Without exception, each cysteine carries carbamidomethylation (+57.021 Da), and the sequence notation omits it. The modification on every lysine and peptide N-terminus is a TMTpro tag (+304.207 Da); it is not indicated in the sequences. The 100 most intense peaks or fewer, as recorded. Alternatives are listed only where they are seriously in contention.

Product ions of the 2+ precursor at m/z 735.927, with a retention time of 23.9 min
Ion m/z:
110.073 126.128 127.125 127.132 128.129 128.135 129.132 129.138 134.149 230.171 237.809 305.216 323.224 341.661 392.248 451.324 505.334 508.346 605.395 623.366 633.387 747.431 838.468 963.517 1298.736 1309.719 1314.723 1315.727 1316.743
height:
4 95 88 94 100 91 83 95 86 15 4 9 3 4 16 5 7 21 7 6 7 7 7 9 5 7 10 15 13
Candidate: SLQNTDGK (prob. 0.99)
PTMs: only the fixed ones | Chemical formula: C50[13C]14H109N13[15N]4O21 | Calculated mass: 1469.8335 Da | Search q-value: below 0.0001 | Protein: BAG family molecular chaperone regulator 2 (Bag2, Q91YN9) | Position in protein: 201-208 | Order not fixed by the main ion series: none
Annotated peaks: 126.13 reporter | 127.13 reporter | 127.13 reporter | 128.13 reporter | 128.14 reporter | 129.13 reporter | 129.14 reporter | 134.15 reporter | 305.22 cleaved tag | 392.25 b1 | 451.32 y1 | 505.33 b2 | 508.35 y2 | 605.40 a3 | 623.37 y3 | 633.39 b3 | 747.43 b4 | 838.47 y5 | 963.52 b6

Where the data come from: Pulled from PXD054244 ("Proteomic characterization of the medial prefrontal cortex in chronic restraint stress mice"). Sample source (organism): Mus musculus. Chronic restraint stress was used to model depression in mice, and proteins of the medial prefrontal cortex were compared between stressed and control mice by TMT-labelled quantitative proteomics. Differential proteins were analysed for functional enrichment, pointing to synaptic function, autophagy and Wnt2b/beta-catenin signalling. Experimental condition: material: medial prefrontal cortex. The proteins underwent trypsin digestion. Spectrometer: Orbitrap Fusion Lumos.